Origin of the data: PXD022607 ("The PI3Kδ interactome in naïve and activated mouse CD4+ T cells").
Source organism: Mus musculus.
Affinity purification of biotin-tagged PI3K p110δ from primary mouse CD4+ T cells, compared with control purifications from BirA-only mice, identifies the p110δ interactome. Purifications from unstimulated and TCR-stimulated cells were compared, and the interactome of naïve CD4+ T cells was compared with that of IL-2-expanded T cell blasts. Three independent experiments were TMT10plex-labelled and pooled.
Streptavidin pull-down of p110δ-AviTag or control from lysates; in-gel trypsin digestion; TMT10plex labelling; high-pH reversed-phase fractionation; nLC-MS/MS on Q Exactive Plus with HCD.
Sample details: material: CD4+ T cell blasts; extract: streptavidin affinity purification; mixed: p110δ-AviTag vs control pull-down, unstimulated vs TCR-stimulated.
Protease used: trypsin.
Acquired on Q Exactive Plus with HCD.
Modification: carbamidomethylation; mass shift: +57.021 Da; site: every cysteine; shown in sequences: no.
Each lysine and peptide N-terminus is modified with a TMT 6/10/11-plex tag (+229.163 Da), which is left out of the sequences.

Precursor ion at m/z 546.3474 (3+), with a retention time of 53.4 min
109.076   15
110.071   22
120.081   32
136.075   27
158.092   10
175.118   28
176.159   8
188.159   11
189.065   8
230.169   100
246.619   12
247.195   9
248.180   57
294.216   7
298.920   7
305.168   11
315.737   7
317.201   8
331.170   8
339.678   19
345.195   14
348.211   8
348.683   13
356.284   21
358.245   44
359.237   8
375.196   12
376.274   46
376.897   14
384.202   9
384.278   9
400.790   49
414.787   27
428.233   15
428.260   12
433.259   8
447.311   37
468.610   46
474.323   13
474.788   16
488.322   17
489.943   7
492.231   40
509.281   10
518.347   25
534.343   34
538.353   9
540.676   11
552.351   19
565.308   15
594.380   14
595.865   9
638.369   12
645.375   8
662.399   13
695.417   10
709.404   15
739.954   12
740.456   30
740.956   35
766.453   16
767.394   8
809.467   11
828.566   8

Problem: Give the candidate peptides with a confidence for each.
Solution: KAGIFQSAK (99%)

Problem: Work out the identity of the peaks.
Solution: 230.169 [tag ion], 376.274 [y1], 358.245 [b3(2+)], 447.311 [y2], 534.343 [y3], 120.081 [imm. F], 414.787 [b4(2+)], 552.351 [b6(2+)], 488.322 [b5(2+)], 662.399 [y4], 809.467 [y5], 540.676 [prec-NH3(3+)], 595.865 [b7(2+)], 645.375 [y4-NH3], 828.566 [b4], 294.216 [b1(2+)]